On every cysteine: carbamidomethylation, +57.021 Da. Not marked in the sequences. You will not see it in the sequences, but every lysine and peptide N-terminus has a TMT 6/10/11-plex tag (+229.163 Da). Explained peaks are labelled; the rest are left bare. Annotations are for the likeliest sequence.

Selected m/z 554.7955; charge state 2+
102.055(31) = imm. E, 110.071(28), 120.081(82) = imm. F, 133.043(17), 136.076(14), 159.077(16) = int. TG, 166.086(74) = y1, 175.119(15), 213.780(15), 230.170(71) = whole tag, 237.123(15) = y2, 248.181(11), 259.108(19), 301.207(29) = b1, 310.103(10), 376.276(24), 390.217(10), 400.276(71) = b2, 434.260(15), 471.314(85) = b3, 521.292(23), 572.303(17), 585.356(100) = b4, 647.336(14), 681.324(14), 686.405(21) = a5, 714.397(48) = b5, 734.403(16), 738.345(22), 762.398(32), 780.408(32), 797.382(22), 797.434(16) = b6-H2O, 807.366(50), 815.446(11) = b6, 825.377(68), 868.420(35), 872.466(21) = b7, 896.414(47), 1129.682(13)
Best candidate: AVANETGAF, probability 0.99
Elemental formula: C46[13C]4H78N11[15N]O16; Explained intensity: 54%; Protein match: Transitional endoplasmic reticulum ATPase (VCP, P55072); Residues: 257-265; Specificity: one end was not made by the enzyme; Residues whose order the peaks leave open: none

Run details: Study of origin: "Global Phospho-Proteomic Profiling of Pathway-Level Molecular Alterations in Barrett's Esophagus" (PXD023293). The analysed material came from Homo sapiens. Sample details: material: esophageal biopsy; multiplexed: Barrett's esophagus, paired adjacent normal and non-Barrett's control biopsies. Digestion protease: trypsin. Acquisition was done on Q Exactive HF-X. The peak lists were processed by MaxQuant, which moves fragments of known charge to their 1+ m/z.